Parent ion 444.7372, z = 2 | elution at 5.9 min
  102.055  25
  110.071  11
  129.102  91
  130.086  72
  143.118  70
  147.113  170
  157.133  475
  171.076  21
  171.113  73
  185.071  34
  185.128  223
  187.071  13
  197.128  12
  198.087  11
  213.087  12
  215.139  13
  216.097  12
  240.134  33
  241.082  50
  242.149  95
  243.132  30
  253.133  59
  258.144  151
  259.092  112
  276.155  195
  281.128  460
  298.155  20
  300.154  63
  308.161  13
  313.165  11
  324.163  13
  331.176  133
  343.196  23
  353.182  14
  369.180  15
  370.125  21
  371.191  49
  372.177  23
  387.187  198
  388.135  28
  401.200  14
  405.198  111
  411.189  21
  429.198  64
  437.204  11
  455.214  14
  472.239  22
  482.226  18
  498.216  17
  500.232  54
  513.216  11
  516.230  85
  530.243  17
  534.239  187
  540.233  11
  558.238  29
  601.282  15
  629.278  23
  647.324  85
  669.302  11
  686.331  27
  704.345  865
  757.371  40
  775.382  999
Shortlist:
1) IAGLEEEK	confident
Share of listed intensity explained: 80%
Bond coverage: 7 of 7
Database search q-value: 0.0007
Measured neutral mass: 887.460 Da
What each peak is:
102.055  immonium E
129.102  y1-H2O+
130.086  y1-NH3+
143.118  internal-GL-CO
147.113  y1+
157.133  a2+
171.113  internal-GL
185.128  b2+
215.139  internal-LE-CO
241.082  internal-EE-H2O
242.149  b3+
243.132  internal-LE
258.144  y2-H2O+
259.092  internal-EE
276.155  y2+
300.154  internal-GLE
324.163  y5++
370.125  internal-EEE-H2O
371.191  internal-AGLE
372.177  internal-LEE
387.187  y3-H2O+
388.135  internal-EEE
405.198  y3+
429.198  internal-GLEE
516.230  y4-H2O+
534.239  y4+
647.324  y5+
686.331  y6-H2O+
704.345  y6+
757.371  y7-H2O+
775.382  y7+

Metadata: Enzyme: trypsin. The mass spectrometer was Orbitrap Fusion Lumos.